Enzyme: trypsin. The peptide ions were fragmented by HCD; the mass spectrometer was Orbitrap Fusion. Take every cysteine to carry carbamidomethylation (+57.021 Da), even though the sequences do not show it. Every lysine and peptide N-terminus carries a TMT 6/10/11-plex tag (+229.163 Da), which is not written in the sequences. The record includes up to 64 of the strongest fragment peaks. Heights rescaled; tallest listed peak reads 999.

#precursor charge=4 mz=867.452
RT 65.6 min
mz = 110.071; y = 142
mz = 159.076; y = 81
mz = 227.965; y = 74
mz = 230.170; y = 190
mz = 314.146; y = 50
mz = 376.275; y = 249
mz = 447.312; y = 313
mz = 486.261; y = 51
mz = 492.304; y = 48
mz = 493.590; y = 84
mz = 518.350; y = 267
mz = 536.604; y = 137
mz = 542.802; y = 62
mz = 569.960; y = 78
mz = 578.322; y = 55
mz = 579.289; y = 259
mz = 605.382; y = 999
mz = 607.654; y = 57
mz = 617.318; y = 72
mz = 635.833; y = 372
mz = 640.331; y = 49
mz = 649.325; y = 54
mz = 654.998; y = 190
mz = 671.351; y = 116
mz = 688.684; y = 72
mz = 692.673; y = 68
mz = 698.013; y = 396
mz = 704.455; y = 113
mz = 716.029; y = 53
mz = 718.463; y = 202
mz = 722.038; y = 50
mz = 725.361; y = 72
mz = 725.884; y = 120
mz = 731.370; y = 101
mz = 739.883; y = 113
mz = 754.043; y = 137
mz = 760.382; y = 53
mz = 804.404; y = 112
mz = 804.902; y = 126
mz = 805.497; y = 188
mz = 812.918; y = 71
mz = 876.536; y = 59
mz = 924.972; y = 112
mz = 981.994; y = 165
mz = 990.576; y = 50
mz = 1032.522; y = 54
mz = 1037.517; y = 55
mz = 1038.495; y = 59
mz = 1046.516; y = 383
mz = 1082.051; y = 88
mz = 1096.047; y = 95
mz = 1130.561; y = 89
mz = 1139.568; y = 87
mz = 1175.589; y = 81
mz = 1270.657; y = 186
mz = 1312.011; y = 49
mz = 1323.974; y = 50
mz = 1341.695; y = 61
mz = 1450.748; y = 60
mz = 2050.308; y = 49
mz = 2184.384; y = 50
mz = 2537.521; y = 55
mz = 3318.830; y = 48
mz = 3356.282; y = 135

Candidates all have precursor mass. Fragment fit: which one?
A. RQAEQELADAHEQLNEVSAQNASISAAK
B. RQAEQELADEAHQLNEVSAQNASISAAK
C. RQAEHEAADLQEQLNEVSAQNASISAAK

Select A (RQAEQELADAHEQLNEVSAQNASISAAK). Matching b and y ions: 27 for A, 23 for B and 20 for C.

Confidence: near certain
Identified fragments: 605.38 -> y4, 698.01 -> b16+++, 1046.52 -> b16++, 635.83 -> b9++, 447.31 -> y2, 518.35 -> y3, 579.29 -> b13+++, 376.28 -> y1, 718.46 -> y5, 230.17 -> tag ion, 655.00 -> b15+++, 805.50 -> y6, 1270.66 -> b9, 981.99 -> b15++, 110.07 -> Imm-H, 536.60 -> b12+++, 804.90 -> b12++ isotope, 671.35 -> b10++, 739.88 -> b11++, 924.97 -> b14++, 804.40 -> b12++, 731.37 -> b11-NH3++, 1096.05 -> b17++, 1130.56 -> b18-H2O++, 1139.57 -> b18++, 493.59 -> b11+++, 159.08 -> internal-SA, 542.80 -> b7++, 1341.70 -> b10, 876.54 -> y7, 1037.52 -> b16-H2O++, 578.32 -> b8++, 486.26 -> b6++, 314.15 -> internal-AQN, 990.58 -> y8